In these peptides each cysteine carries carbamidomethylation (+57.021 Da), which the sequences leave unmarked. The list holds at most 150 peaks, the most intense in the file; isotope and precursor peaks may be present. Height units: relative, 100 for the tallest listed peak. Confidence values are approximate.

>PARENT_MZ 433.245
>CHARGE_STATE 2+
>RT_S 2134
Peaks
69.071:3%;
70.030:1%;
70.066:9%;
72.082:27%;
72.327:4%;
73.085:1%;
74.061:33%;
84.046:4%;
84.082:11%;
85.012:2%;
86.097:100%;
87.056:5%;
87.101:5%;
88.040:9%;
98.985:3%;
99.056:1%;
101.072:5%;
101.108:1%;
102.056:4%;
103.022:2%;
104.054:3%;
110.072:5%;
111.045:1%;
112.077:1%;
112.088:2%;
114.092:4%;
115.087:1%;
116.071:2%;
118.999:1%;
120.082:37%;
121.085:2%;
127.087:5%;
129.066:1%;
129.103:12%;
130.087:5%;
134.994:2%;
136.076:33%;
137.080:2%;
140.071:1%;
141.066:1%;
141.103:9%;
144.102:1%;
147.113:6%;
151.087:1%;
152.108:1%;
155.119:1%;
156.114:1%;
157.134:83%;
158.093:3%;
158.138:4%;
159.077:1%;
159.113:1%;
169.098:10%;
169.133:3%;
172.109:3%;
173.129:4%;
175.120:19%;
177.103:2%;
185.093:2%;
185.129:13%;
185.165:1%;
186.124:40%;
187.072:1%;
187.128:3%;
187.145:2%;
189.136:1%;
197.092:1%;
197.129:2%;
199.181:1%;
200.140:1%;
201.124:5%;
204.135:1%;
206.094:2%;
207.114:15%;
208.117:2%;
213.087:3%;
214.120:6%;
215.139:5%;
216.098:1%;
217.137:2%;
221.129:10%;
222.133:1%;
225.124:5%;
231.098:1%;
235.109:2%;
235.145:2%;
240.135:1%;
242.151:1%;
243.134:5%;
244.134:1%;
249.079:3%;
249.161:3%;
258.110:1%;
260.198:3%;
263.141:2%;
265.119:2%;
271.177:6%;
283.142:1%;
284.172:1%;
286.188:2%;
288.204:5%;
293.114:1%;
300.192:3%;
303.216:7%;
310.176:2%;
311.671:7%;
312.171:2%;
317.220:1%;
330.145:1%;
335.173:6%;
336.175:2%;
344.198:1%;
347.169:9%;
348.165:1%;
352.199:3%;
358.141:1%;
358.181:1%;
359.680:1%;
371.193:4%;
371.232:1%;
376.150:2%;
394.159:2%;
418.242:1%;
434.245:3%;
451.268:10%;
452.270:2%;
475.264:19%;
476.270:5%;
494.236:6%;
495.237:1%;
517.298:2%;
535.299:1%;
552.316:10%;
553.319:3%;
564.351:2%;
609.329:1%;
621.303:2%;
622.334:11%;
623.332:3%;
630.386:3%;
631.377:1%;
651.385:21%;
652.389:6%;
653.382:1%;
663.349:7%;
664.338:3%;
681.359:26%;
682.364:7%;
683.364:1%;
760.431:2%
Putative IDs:
#1 AIETYIR (98%)
Chemical formula: C39H64N10O12; Theoretical neutral mass: 864.4705 Da; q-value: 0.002; From protein: Large ribosomal subunit protein bL20 (rplT, Q1Q3Z8); Stretches of unproven order: A1-I2
Fragment ions: immonium T = 74.061 | immonium E-H2O = 84.046 | immonium L/I = 86.097 | immonium L/I isotope = 87.101 | immonium E = 102.056 | immonium R-NH3 = 112.088 | immonium Y = 136.076 | immonium Y isotope = 137.080 | a2+ = 157.134 | y1-NH3+ = 158.093 | a2+ isotope = 158.138 | y1+ = 175.120 | b2+ = 185.129 | y2-NH3+ = 271.177 | y2+ = 288.204 | int ETY-H2O = 376.150 | int ETY = 394.159 | y3+ = 451.268 | y3+ isotope = 452.270 | y4+ = 552.316 | y4+ isotope = 553.319 | y5-H2O+ = 663.349 | y5-NH3+ = 664.338 | y5+ = 681.359 | y5+ isotope = 682.364 | y5+ 2nd isotope = 683.364

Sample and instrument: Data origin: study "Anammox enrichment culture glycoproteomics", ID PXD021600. Organisms in this study: Candidatus Kuenenia stuttgartensis and Candidatus Brocadia sapporoensis. Sample conditions: material: enrichment culture biomass. Cleaved with trypsin. The spectra come from Q Exactive, and fragmentation was by HCD.